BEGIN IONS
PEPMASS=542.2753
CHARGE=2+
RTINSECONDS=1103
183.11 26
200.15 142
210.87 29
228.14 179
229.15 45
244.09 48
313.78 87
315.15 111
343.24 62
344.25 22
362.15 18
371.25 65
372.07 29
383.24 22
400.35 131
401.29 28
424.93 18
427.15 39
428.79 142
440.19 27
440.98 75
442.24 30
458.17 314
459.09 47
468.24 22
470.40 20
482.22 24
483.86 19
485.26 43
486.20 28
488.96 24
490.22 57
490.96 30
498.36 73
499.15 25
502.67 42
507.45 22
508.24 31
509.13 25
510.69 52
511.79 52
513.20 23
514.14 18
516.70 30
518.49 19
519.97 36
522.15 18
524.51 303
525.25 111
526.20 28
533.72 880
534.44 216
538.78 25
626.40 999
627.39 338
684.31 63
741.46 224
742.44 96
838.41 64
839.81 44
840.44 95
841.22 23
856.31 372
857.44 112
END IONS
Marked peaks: 400.35 -> y3, 626.40 -> y5, 313.78 -> y5(2+), 741.46 -> y6, 371.25 -> y6(2+), 856.31 -> y7, 428.79 -> y7(2+), 485.26 -> y8(2+), 228.14 -> b2, 343.24 -> b3, 458.17 -> b4, 684.31 -> b6, 840.44 -> b7, 383.24 -> y3-NH3, 838.41 -> y7-H2O, 440.19 -> b4-H2O, 200.15 -> a2, 315.15 -> a3, 533.72 -> p-H2O(2+), 401.29 -> y3 M+1, 459.09 -> b4 M+1, 627.39 -> y5 M+1, 742.44 -> y6 M+1, 857.44 -> y7 M+1
Best candidate: NLDDPERPK (secure)
Modified residues: none | Explained intensity: 72% | Bonds covered: 6 of 8 | From protein: CoB--CoM heterodisulfide reductase (MMINT_03230, R9T8P4) | Precursor neutral mass: 1082.536 Da | Residues the ladder does not order: P5-E6, P8-K9

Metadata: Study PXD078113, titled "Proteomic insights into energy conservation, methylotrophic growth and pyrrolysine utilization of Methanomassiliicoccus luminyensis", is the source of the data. This one is from Methanomassiliicoccus luminyensis B10. The study compares the proteome of the hydrogen-dependent methylotrophic methanogen Methanomassiliicoccus luminyensis grown on different methyl substrates (methanol, methanol plus acetate, methanol plus trimethylamine, trimethylamine alone) in triplicate cultures. It examines methyltransferases, energy conservation complexes and pyrrolysine utilization, including amber codon readthrough. The peptides result from digestion with trypsin. Recorded with CID fragmentation (instrument: LTQ Orbitrap). The fragment scans are low resolution (about ±0.5 m/z).